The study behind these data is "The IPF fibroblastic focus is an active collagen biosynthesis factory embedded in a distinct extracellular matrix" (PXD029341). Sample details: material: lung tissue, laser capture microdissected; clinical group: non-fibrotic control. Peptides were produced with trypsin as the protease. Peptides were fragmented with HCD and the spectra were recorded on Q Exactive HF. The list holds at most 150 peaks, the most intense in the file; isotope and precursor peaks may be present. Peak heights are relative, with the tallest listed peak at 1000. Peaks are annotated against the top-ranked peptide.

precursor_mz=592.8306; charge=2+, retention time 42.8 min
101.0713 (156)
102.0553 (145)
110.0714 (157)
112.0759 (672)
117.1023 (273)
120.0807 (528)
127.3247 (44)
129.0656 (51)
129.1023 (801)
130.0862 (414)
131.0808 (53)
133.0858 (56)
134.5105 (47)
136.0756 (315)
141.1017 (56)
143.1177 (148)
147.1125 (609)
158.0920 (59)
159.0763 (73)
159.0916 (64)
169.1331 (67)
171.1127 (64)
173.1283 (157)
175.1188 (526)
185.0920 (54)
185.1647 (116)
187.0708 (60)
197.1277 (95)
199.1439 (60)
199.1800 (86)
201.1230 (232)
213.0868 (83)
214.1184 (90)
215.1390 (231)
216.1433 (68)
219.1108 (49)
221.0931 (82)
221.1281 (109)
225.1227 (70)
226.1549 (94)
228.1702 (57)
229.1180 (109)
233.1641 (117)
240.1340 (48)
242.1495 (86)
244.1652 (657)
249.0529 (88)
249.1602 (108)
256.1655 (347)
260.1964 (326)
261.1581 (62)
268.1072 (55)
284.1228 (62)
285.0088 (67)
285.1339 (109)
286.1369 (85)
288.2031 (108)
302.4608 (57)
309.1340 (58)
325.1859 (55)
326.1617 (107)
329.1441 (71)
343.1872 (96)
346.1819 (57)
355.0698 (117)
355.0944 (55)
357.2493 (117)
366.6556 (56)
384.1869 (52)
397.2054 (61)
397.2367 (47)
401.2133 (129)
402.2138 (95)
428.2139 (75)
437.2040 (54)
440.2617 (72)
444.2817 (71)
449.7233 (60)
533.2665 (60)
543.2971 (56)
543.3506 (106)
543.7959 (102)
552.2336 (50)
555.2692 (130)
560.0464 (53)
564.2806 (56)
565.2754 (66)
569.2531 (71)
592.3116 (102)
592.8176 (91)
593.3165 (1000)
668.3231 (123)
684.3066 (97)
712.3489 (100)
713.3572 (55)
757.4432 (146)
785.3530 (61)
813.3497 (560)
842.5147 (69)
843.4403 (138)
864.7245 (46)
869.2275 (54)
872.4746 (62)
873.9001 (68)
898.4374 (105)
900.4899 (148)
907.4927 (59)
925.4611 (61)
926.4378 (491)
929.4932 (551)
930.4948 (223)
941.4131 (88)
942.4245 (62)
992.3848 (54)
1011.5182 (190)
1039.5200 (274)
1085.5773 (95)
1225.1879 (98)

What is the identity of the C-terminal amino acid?
Residue: lysine (K).

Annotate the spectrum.
147.1125 (y1 +K); 244.1652 (y2 +P); 357.2493 (y3 +L); 444.2817 (y4 +S); 543.3506 (y5 +V); 757.4432 (y7 +VD); 872.4746 (y8 +D); 929.4932 (y9 +G); 1085.5773 (y10 +K[+27.9949]); 543.2971 (y10^2); 256.1655 (b2 +VK[+27.9949]); 428.2139 (b4 +GD); 129.1023 (y1-H2O); 130.0862 (y1-NH3); 226.1549 (y2-H2O); 228.1702 (a2); 329.1441 (int(K[+27.9949]GD)); 930.4948 (y9 M+1)

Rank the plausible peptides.
1. VK[+27.9949]GDVDVSLPK	good

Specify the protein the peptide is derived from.
Neuroblast differentiation-associated protein AHNAK (AHNAK, Q09666), residues 2131 to 2141.

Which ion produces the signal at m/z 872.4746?
The ion y8 gives the peak at m/z 872.4746; it corresponds to the last 8 residues (DVDVSLPK), charge 1+.